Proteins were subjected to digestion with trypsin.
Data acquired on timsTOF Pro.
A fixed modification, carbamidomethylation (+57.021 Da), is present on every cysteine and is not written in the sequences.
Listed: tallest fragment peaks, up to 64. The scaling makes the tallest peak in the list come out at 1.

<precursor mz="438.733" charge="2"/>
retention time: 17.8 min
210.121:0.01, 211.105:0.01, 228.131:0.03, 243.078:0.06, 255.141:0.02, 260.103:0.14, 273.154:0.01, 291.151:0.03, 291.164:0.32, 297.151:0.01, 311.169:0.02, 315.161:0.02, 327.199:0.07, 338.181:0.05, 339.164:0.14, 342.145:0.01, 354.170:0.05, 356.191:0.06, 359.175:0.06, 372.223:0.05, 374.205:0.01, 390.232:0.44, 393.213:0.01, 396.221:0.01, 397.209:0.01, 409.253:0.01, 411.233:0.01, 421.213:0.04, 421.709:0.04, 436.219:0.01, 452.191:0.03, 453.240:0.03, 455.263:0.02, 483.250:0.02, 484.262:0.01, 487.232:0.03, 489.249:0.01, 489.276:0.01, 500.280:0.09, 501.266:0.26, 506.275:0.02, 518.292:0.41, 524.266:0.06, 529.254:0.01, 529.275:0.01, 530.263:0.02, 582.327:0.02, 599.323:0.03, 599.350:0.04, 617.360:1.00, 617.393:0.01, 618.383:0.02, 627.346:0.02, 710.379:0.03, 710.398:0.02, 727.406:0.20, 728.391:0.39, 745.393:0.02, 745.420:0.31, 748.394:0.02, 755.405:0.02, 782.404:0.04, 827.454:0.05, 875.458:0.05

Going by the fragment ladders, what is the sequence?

The precursor's neutral mass is 875.451 Da, given m/z 438.733 and charge 2+.

Stepping through the y ions from the C-terminus, beginning from water plus a proton (19.018):
y(n) 291.164: +272.146 = a gap (residues unknown)
y(n) 390.232: +99.068 = V
y(n) 518.292: +128.060 = Q
y(n) 617.360: +99.068 = V
y(n) 745.420: +128.060 = Q
Gap from the last y ion to MH+: 131.04 = M

b fragments, read from the N-terminus, starting with one proton (1.007):
b2 260.103: +259.096 = a gap that may be C(+57.02) + V, or M + Q (this step gives no order)
b3 359.175: +99.072 = V
b4 487.232: +128.057 = Q

Partial sequence: MQVQV[gap 272.146].

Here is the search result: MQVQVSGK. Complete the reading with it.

272.146 Da is SGK, whose residues add up to 272.148.
Total: 875.453 Da calculated, 875.451 Da from the precursor.

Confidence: 99%
Annotated peaks:
internal QV: 228.131
b2-17: 243.078
b2: 260.103
y3-18: 273.154
y3: 291.164
b3-17: 342.145
internal QVQ: 356.191
b3: 359.175
y4-18: 372.223
y4: 390.232
internal QVQV: 455.263
b4: 487.232
y5-18: 500.280
y5-17: 501.266
y5: 518.292
y6-18: 599.350
y6: 617.360
y7-18: 727.406
y7-17: 728.391
y7: 745.420